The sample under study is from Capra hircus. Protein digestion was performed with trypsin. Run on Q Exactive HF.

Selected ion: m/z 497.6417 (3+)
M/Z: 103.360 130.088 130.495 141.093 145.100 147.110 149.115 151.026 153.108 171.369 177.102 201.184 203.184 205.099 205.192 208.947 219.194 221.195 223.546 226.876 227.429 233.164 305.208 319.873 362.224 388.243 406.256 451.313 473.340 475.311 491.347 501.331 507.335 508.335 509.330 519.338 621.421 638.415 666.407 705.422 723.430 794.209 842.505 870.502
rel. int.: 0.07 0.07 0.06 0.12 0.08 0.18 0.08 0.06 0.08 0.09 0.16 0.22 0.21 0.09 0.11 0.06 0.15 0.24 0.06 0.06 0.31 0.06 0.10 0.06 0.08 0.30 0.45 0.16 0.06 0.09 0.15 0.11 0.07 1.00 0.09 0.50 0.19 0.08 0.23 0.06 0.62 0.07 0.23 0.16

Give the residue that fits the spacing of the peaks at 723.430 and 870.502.
The distance between the peaks is 147.072, which fits the residue mass of phenylalanine (F), 147.068.

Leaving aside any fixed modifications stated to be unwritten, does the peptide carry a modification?
The answer is yes: an iTRAQ 8-plex tag on the N-terminus and an iTRAQ 8-plex tag on K8.

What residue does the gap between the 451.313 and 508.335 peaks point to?
The residue matching the gap of 57.022 is glycine (G), residue mass 57.021.

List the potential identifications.
#1 [+304.2054]-TLFGFLGK[+304.2054] (99%)

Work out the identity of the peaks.
305.208 = intact tag, 406.256 = b(1), 451.313 = y(1), 491.347 = a(2), 501.331 = b(2)-18, 508.335 = y(2), 519.338 = b(2), 621.421 = y(3), 638.415 = a(3), 666.407 = b(3), 705.422 = b(4)-18, 723.430 = b(4), 842.505 = a(5), 870.502 = b(5)